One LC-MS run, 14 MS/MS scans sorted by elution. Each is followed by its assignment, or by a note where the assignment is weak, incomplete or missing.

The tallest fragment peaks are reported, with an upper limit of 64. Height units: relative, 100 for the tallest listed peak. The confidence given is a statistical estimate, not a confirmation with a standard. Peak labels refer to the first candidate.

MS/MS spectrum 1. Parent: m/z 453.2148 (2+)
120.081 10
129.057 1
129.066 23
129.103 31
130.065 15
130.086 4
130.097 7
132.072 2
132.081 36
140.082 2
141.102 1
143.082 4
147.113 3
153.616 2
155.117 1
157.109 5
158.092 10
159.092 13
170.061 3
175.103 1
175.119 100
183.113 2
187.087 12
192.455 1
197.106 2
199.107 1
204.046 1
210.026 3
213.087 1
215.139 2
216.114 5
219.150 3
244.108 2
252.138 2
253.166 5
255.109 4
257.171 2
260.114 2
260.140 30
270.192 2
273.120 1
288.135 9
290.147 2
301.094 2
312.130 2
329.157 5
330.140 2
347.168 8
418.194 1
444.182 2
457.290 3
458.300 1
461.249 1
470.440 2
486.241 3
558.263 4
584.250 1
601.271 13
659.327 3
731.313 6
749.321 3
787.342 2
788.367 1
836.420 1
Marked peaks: 175.119 (y1 +R) | 290.147 (y2 +D) | 347.168 (y3 +G) | 252.138 (y4²⁺ +R) | 288.135 (b2 +TW) | 731.313 (b6) | 157.109 (y1-H2O) | 158.092 (y1-NH3) | 273.120 (y2-NH3) | 329.157 (y3-H2O) | 330.140 (y3-NH3) | 486.241 (y4-NH3) | 601.271 (y5-NH3) | 260.140 (a2) | 444.182 (internal-DRGD) | 159.092 (immonium W)
Candidates:
* TWDRGDR (confidence 80%)
Measured neutral mass: 904.415 Da

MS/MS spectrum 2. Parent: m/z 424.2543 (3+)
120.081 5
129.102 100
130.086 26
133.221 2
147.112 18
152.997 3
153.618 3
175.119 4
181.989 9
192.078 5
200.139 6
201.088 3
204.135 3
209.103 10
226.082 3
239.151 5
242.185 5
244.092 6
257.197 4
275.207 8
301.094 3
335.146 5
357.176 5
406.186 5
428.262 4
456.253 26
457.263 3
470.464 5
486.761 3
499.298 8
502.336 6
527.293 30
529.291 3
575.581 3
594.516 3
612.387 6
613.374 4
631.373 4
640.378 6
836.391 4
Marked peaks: 147.112 (y1 +K) | 275.207 (y2 +K) | 502.336 (y4 +NL) | 631.373 (y5 +E) | 456.253 (b4) | 527.293 (b5 +A) | 640.378 (b6 +I) | 129.102 (y1-H2O) | 130.086 (y1-NH3) | 257.197 (y2-H2O) | 239.151 (b2-NH3) | 120.081 (b2-NH3²⁺) | 428.262 (a4) | 499.298 (a5) | 357.176 (internal-IEN)
Candidates:
* VRAEAIENLKK (confidence 98%)
PTMs: none
Elemental formula: C55H99N17O17
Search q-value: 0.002
Measured neutral mass: 1269.741 Da

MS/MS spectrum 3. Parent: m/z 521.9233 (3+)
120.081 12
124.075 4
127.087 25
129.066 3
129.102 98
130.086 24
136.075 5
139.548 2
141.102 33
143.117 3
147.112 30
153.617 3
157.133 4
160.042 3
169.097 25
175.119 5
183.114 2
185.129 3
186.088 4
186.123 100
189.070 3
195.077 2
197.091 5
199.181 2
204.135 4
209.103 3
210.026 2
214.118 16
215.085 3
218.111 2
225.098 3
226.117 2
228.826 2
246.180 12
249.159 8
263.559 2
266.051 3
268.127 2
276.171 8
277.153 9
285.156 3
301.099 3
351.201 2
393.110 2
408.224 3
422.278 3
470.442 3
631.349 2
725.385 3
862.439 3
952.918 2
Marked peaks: 147.112 (y1 +K) | 422.278 (y3 +FK) | 725.385 (y6 +SSE) | 862.439 (y7 +H) | 214.118 (b2 +NV) | 285.156 (b3 +A) | 129.102 (y1-H2O) | 130.086 (y1-NH3) | 197.091 (b2-NH3) | 268.127 (b3-NH3) | 186.123 (a2) | 120.081 (immonium F)
Candidates:
* NVAGMTGAHSSEFKK (confidence 85%)
PTMs: none
Elemental formula: C66H106N20O22S
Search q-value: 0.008
Source protein: CTP synthase (pyrG, A0AAP4JGV2)
Location: 392-406
Measured neutral mass: 1562.748 Da

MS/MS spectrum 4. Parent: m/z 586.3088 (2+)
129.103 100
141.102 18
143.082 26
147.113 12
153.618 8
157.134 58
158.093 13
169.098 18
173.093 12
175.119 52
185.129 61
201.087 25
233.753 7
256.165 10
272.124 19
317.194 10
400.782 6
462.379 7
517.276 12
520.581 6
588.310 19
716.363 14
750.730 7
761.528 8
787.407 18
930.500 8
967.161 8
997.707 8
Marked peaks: 175.119 (y1 +R) | 317.194 (y3 +AA) | 517.276 (y5 +AE) | 588.310 (y6 +A) | 716.363 (y7 +Q) | 787.407 (y8 +A) | 185.129 (b2 +IA) | 256.165 (b3 +A) | 158.093 (y1-NH3) | 157.134 (a2) | 143.082 (internal-AA) | 173.093 (internal-AE-CO) | 201.087 (internal-AE) | 272.124 (internal-AAE)
Candidates:
* IAAEAQAAEAAR (confidence 50%)
* LAAEAQAAEAAR (confidence 50%)
Measured neutral mass: 1170.603 Da

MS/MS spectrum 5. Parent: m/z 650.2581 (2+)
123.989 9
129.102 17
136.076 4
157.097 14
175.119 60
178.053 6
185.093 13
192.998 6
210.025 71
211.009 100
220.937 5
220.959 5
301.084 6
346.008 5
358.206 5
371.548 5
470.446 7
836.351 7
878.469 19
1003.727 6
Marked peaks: nothing assigned
Candidates: no confident match
Measured neutral mass: 1298.502 Da

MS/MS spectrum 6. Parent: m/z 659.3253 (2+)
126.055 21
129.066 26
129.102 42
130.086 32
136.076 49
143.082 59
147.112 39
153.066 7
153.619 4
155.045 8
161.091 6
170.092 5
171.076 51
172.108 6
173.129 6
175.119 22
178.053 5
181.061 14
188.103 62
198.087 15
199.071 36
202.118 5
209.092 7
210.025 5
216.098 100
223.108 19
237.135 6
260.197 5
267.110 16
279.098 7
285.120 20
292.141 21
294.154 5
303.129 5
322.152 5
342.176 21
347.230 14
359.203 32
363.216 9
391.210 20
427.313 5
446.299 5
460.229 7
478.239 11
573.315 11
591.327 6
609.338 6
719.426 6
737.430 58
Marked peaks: 147.112 (y1 +K) | 260.197 (y2 +I) | 347.230 (y3 +S) | 446.299 (y4 +V) | 737.430 (y7 +PGH) | 216.098 (b2 +NT) | 303.129 (b3 +S) | 129.102 (y1-H2O) | 130.086 (y1-NH3) | 719.426 (y7-H2O) | 198.087 (b2-H2O) | 199.071 (b2-NH3) | 285.120 (b3-H2O) | 188.103 (a2) | 237.135 (internal-HV) | 279.098 (internal-YD) | 292.141 (internal-PGH) | 294.154 (internal-GHV) | 391.210 (internal-PGHV) | 478.239 (internal-PGHVS) | 591.327 (internal-PGHVSI) | 136.076 (immonium Y)
Candidates:
* NTSYDPGHVSIK (confidence 98%)
PTMs: none
Elemental formula: C57H88N16O20
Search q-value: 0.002
Measured neutral mass: 1316.636 Da

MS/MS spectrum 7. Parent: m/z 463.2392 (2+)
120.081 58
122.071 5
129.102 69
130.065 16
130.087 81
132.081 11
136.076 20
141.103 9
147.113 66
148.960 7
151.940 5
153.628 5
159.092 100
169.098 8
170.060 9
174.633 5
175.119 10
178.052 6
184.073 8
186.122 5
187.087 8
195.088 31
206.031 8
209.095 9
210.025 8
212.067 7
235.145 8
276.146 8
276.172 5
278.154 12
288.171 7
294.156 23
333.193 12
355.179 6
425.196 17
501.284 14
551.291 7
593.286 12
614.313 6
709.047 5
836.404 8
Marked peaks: 147.113 (y1 +K) | 333.193 (y2 +W) | 501.284 (y4 +PA) | 195.088 (b2 +HG) | 294.156 (b3 +V) | 425.196 (b4 +M) | 593.286 (b6 +PA) | 129.102 (y1-H2O) | 130.087 (y1-NH3) | 276.146 (b3-H2O) | 141.103 (internal-PA-CO) | 169.098 (internal-PA) | 355.179 (internal-PAW) | 159.092 (immonium W)
Candidates:
* HGVMPAWK (confidence 80%)
Measured neutral mass: 924.464 Da

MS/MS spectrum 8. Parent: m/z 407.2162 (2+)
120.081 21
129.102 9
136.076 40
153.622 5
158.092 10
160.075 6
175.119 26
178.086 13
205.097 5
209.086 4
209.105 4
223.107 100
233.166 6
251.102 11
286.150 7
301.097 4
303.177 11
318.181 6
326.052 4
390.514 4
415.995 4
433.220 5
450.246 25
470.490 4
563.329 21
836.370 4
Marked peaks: 175.119 (y1 +R) | 303.177 (y3 +GA) | 450.246 (y4 +F) | 563.329 (y5 +I) | 251.102 (b2 +SY) | 158.092 (y1-NH3) | 286.150 (y3-NH3) | 433.220 (y4-NH3) | 223.107 (a2) | 205.097 (internal-FG) | 318.181 (internal-IFG) | 120.081 (immonium F) | 136.076 (immonium Y)
Candidates:
* SYIFGAR (confidence 75%)
Measured neutral mass: 812.418 Da

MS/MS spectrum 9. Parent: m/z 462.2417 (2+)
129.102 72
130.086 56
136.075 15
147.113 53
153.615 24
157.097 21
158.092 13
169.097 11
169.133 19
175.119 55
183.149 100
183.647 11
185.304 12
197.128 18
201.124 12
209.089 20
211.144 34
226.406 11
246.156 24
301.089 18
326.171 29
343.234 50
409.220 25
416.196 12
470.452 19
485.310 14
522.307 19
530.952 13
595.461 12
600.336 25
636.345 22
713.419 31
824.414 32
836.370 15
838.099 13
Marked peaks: 175.119 (y1 +R) | 246.156 (y2 +A) | 409.220 (y3 +Y) | 522.307 (y4 +L) | 636.345 (y5 +N) | 824.414 (y7 +GM) | 157.097 (b2 +VG) | 158.092 (y1-NH3) | 129.102 (a2) | 416.196 (internal-GMNL) | 136.075 (immonium Y)
Candidates:
* VGMNLYAR (confidence 98%)
PTMs: none
Elemental formula: C40H66N12O11S
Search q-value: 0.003
Measured neutral mass: 922.469 Da

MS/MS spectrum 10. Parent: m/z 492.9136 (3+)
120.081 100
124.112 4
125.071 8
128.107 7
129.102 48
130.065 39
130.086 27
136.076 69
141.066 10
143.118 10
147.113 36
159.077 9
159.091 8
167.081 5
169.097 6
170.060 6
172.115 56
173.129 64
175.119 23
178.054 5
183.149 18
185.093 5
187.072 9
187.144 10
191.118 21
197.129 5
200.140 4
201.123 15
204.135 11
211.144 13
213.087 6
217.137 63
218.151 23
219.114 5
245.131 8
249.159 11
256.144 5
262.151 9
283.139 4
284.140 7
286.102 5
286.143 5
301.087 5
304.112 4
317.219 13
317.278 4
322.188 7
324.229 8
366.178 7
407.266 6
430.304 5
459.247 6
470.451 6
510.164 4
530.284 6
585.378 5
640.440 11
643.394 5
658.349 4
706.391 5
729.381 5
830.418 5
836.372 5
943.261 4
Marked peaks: 175.119 (y1 +R) | 322.188 (y2 +F) | 459.247 (y3 +H) | 530.284 (y4 +A) | 658.349 (y5 +Q) | 729.381 (y6 +A) | 830.418 (y7 +T) | 245.131 (b2 +MI) | 217.137 (a2) | 286.102 (internal-SDT-H2O) | 304.112 (internal-SDT) | 120.081 (immonium F)
Candidates:
* MISISDTAQAHFR (confidence 95%)
PTMs: none
Elemental formula: C63H101N19O20S
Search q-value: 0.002
Measured neutral mass: 1475.719 Da

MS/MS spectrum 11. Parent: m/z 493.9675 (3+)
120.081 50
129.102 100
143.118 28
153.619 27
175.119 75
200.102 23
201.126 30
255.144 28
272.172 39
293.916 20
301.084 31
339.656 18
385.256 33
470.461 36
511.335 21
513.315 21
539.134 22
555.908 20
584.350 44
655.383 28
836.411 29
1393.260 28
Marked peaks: 175.119 (y1 +R) | 272.172 (y2 +P) | 385.256 (y3 +L) | 513.315 (y4 +Q) | 584.350 (y5 +A) | 655.383 (y6 +A) | 255.144 (y2-NH3)
Candidates:
* LKIVELEAAQLPR (confidence 95%)
PTMs: none
Elemental formula: C67H118N18O19
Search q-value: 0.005
Source protein: Lipoprotein (metQ, A0ABT7Q4K1)
Location: 174-186
Measured neutral mass: 1478.881 Da

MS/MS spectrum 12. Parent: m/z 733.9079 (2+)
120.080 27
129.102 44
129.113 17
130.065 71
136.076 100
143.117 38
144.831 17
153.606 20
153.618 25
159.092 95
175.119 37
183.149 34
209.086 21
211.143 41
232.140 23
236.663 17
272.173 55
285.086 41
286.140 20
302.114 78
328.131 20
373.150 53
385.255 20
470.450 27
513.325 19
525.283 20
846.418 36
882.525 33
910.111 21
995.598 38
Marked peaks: 175.119 (y1 +R) | 272.173 (y2 +P) | 385.255 (y3 +L) | 995.598 (y8) | 302.114 (b2 +WD) | 373.150 (b3 +A) | 286.140 (internal-DAV) | 129.113 (immonium R) | 159.092 (immonium W)
Candidates:
* WDAVLQLQQLPR (confidence 95%)
PTMs: none
Elemental formula: C67H107N19O18
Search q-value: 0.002
Measured neutral mass: 1465.801 Da

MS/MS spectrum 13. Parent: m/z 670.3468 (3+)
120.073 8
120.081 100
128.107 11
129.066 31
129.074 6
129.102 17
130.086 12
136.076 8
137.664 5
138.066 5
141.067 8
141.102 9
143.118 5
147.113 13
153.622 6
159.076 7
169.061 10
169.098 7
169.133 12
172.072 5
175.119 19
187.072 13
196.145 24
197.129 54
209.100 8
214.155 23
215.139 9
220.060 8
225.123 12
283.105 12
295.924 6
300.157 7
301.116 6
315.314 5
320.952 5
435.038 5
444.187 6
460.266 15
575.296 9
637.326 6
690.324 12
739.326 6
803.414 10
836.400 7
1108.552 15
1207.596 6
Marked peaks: 175.119 (y1 +R) | 460.266 (y3 +VW) | 575.296 (y4 +D) | 690.324 (y5 +D) | 803.414 (y6 +I) | 1108.552 (y9 +PAH) | 225.123 (b2-NH3) | 637.326 (b6-H2O) | 214.155 (a2) | 283.105 (internal-EGN-H2O) | 300.157 (internal-IEG) | 301.116 (internal-EGN) | 120.081 (immonium F)
Candidates:
* QIEGNIFVPAHIDDVWR (confidence 90%)
PTMs: none
Elemental formula: C92H137N25O26
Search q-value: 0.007
Measured neutral mass: 2008.019 Da

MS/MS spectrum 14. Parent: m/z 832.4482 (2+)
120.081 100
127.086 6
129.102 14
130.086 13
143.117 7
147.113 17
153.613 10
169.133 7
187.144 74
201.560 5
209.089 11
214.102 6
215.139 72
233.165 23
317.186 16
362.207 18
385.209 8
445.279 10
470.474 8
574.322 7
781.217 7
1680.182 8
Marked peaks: 147.113 (y1 +K) | 445.279 (y4 +NAI) | 574.322 (y5 +E) | 215.139 (b2 +TL) | 362.207 (b3 +F) | 129.102 (y1-H2O) | 130.086 (y1-NH3) | 187.144 (a2) | 120.081 (immonium F)
Candidates:
* TLFLSTGAEAVENAIK (confidence 65%)
* TIFLSTGAEAVENAIK (confidence 25%)
Measured neutral mass: 1662.882 Da

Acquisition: Species listed for the study: Aeromonas bestiarum and Aeromonas rivuli. Proteolysis was carried out with trypsin. Acquisition details: instrument Q Exactive HF, fragmentation HCD.